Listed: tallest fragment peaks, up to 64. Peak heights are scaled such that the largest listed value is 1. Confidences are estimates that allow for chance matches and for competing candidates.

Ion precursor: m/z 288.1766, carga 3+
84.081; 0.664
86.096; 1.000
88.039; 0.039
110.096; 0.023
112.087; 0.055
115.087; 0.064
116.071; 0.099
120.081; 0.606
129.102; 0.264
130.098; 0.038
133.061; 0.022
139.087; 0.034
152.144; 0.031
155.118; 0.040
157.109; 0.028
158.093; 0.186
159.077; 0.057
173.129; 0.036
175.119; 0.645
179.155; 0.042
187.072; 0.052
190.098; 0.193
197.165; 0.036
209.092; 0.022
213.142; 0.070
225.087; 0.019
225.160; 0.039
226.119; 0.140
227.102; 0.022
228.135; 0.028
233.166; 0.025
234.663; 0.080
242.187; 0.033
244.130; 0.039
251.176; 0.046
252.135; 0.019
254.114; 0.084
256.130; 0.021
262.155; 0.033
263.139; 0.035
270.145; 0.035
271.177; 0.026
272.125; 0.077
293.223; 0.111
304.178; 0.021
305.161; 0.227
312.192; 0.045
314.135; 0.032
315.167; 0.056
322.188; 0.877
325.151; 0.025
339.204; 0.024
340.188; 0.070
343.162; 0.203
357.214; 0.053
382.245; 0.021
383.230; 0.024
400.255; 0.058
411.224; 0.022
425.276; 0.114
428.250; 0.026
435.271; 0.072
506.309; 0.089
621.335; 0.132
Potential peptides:
- LKDALFR (prob. 98%)
Modifications: none | Chemical formula: C40H67N11O10 | Theoretical neutral mass: 861.5072 Da | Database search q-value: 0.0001 | Source protein: Rhoptry neck protein 2 (RON2, B6KV60) | Organism: Toxoplasma gondii
Fragment ions:
84.081; 0.664 <Imm-K-NH3>
86.096; 1.000 <Imm-L/I>
88.039; 0.039 <Imm-D>
110.096; 0.023 <?>
112.087; 0.055 <Imm-R-NH3>
115.087; 0.064 <?>
116.071; 0.099 <?>
120.081; 0.606 <Imm-F>
129.102; 0.264 <?>
130.098; 0.038 <?>
133.061; 0.022 <?>
139.087; 0.034 <?>
152.144; 0.031 <?>
155.118; 0.040 <?>
157.109; 0.028 <y(1)-H2O>
158.093; 0.186 <y(1)-NH3>
159.077; 0.057 <int DA-CO>
173.129; 0.036 <?>
175.119; 0.645 <y(1)>
179.155; 0.042 <?>
187.072; 0.052 <int DA>
190.098; 0.193 <?>
197.165; 0.036 <?>
209.092; 0.022 <?>
213.142; 0.070 <?>
225.087; 0.019 <?>
225.160; 0.039 <b(2)-NH3>
226.119; 0.140 <?>
227.102; 0.022 <?>
228.135; 0.028 <?>
233.166; 0.025 <?>
234.663; 0.080 <?>
242.187; 0.033 <b(2)>
244.130; 0.039 <int KD>
251.176; 0.046 <?>
252.135; 0.019 <?>
254.114; 0.084 <?>
256.130; 0.021 <?>
262.155; 0.033 <?>
263.139; 0.035 <?>
270.145; 0.035 <?>
271.177; 0.026 <?>
272.125; 0.077 <?>
293.223; 0.111 <?>
304.178; 0.021 <y(2)-H2O>
305.161; 0.227 <y(2)-NH3>
312.192; 0.045 <?>
314.135; 0.032 <?>
315.167; 0.056 <int KDA>
322.188; 0.877 <y(2)>
325.151; 0.025 <?>
339.204; 0.024 <b(3)-H2O>
340.188; 0.070 <b(3)-NH3>
343.162; 0.203 <?>
357.214; 0.053 <b(3)>
382.245; 0.021 <?>
383.230; 0.024 <?>
400.255; 0.058 <a(4)>
411.224; 0.022 <b(4)-NH3>
425.276; 0.114 <?>
428.250; 0.026 <b(4)>
435.271; 0.072 <y(3)>
506.309; 0.089 <y(4)>
621.335; 0.132 <y(5)>

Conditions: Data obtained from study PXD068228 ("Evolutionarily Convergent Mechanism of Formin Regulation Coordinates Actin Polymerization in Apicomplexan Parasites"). The sample was taken from Toxoplasma gondii ME49. Recorded for this sample: strain: ME49; extract: in-gel tryptic digest. Proteolysis was carried out with trypsin. What were the spectra measured on? Orbitrap Eclipse.